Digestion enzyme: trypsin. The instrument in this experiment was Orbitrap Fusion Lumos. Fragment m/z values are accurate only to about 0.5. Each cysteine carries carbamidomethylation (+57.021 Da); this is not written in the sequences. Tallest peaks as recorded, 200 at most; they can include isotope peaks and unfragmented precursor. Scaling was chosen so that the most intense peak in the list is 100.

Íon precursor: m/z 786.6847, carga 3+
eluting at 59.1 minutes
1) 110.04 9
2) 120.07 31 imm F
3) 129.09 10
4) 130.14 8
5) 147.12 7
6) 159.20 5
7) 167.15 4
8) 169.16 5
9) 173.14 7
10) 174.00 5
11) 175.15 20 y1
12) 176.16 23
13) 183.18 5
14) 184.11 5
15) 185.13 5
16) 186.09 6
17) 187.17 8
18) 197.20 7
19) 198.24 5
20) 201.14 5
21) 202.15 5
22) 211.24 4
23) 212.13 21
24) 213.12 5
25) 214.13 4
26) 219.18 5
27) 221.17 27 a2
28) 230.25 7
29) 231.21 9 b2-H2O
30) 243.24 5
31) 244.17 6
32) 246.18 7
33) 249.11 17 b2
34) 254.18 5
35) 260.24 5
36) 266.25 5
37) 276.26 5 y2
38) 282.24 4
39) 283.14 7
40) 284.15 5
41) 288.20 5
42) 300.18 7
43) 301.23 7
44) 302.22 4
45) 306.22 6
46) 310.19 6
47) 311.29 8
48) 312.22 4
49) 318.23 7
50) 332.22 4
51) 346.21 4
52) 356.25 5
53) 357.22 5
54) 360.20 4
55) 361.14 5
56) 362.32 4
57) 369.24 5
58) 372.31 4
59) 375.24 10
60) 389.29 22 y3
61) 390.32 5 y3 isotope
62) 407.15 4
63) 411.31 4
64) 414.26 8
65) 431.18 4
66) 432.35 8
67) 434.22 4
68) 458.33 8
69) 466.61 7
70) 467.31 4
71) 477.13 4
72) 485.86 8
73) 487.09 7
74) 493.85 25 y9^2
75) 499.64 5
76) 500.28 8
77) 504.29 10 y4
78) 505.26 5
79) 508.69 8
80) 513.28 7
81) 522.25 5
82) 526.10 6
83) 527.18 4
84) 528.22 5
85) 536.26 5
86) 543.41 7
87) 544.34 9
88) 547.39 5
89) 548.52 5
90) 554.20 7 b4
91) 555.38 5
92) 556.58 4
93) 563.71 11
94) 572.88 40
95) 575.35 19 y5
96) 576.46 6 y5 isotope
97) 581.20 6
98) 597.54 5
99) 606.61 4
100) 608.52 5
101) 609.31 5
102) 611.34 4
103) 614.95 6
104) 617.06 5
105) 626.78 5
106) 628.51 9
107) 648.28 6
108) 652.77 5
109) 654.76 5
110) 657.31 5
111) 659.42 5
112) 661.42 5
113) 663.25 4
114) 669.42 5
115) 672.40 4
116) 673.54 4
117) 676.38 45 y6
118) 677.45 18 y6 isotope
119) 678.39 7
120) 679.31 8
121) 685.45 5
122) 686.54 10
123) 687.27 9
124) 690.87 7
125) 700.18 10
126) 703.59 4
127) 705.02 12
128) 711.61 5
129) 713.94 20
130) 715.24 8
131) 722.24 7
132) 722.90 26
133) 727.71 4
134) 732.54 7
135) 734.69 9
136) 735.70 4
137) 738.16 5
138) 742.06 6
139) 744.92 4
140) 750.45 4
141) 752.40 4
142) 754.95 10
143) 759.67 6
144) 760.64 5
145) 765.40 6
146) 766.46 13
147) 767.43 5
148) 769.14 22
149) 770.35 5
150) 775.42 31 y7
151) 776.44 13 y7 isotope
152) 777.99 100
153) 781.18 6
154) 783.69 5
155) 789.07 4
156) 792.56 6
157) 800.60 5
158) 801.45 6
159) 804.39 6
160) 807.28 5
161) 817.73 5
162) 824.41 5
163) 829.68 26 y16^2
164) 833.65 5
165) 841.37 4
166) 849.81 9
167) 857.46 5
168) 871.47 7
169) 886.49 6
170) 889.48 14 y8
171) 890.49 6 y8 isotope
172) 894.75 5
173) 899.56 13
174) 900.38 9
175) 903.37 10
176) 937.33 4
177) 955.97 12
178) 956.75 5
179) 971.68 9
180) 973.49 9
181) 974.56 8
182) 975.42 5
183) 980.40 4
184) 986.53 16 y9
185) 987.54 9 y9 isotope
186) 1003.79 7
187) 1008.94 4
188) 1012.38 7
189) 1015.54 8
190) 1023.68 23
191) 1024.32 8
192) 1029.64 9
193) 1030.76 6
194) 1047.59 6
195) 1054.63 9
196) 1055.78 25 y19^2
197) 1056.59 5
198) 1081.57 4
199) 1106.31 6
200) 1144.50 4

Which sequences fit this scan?
1. FTSW[+31.9898]M[+15.9949]GGDRDGNPNVTADITR, probable, 90%

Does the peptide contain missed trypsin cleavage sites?
The number of missed sites is 1: after R9.

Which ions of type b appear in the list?
b2 and b4.